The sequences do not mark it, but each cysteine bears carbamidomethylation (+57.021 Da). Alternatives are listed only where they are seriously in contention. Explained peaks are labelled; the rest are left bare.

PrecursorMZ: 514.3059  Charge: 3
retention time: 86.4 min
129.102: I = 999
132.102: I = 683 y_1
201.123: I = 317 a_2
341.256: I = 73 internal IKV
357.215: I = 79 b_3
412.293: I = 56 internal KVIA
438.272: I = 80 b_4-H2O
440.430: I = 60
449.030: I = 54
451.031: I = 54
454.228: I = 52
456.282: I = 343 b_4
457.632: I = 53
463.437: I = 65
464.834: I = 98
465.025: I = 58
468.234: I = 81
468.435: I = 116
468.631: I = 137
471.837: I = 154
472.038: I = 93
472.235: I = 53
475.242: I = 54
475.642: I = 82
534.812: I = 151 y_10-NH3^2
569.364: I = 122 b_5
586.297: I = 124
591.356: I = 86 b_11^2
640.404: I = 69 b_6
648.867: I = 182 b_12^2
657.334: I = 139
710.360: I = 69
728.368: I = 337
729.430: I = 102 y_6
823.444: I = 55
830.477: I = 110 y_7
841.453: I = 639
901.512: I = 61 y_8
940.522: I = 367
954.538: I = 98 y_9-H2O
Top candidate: DIKVIAATNRVDIL (prob. 99%)
Modified residues: none | Calculated monoisotopic mass: 1539.8984 Da | Bonds covered: 9 of 13 | Protein: 26S proteasome regulatory subunit 6A-B (LOC113504711, A0A7E5WRJ3) | Organism: Trichoplusia ni | Precursor neutral mass: 1539.896 Da

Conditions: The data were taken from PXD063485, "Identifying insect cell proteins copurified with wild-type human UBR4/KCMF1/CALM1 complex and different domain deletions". The sample material stems from Trichoplusia ni. The peptides result from digestion with Asp-N. Data were collected with HCD fragmentation on Orbitrap Exploris 480.